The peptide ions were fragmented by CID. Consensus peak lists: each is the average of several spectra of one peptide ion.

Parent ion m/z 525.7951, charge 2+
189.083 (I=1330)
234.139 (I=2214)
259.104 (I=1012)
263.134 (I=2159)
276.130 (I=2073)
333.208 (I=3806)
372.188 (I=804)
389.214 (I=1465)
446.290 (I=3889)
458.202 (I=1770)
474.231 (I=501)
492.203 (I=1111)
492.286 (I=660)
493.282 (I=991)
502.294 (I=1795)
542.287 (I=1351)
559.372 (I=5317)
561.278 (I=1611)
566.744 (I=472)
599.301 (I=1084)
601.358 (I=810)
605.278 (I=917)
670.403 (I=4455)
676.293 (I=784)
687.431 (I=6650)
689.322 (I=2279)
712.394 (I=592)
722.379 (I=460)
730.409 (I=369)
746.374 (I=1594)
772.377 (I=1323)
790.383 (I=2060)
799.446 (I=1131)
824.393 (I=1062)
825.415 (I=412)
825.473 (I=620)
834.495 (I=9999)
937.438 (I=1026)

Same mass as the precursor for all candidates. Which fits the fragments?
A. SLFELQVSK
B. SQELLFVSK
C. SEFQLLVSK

SEFQLLVSK (C). b and y ions with a match: 2 for A, 2 for B and 8 for C.

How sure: 0.99
Peak labels: 189.083 -> a2+, 234.139 -> y2+, 276.130 -> int. FQ, 333.208 -> y3+, 389.214 -> int. FQL, 446.290 -> y4+, 492.203 -> b4+, 502.294 -> int. FQLL, 559.372 -> y5+, 605.278 -> b5+, 670.403 -> y6-NH3+, 687.431 -> y6+, 834.495 -> y7+